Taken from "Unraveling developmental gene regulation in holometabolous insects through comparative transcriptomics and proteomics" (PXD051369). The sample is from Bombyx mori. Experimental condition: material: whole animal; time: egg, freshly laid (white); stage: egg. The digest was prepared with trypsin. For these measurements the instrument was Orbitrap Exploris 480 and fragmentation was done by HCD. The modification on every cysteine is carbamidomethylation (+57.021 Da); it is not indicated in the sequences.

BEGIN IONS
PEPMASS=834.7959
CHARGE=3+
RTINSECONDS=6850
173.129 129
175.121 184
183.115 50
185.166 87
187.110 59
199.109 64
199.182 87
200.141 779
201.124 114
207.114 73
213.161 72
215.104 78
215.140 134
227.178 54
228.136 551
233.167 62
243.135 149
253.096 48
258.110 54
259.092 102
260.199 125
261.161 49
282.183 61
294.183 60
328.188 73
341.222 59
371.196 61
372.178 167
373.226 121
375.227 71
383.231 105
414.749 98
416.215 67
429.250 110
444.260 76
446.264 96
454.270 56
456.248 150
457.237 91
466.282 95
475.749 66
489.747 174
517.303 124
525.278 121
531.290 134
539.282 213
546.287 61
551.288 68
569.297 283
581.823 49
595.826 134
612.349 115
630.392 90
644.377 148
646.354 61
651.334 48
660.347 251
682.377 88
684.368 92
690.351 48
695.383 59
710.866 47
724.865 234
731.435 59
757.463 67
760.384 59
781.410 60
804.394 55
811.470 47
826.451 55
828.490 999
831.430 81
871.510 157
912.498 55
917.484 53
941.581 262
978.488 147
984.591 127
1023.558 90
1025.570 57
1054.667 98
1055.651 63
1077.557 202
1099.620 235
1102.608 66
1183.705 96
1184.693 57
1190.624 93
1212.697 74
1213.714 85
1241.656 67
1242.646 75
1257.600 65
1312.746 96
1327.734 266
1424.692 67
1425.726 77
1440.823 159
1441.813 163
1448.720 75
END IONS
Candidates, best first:
1. LTHK[Formyl]HDAFVLEEILPTLAADLK [40%]
2. [Formyl]-LTHKHDAFVLEEILPTLAADLK [35%]
3. LT[Formyl]HKHDAFVLEEILPTLAADLK [10%]
4. something unlisted [15%]
The site of the modification is ambiguous.
Neutral mass: 2501.366 Da
Ion assignments (first sequence):
mz,ion
215.14,b2
258.11,internal AAD
260.20,y2
371.20,internal LAAD
372.18,b6-NH3(2+)
375.23,y3
383.23,internal PTLA
414.75,y8(2+)
416.22,b7(2+)
446.26,y4
454.27,internal PTLAA
489.75,b8(2+)
517.30,y5
539.28,b9(2+)
569.30,internal PTLAAD
595.83,b10(2+)
630.39,y6
651.33,b11-H2O(2+)
660.35,b11(2+)
724.87,b12(2+)
731.44,y7
760.38,b6
781.41,b13(2+)
811.47,y8-NH3
828.49,y8
941.58,y9
978.49,b8
1054.67,y10
1077.56,b9
1183.71,y11
1312.75,y12
1448.72,b12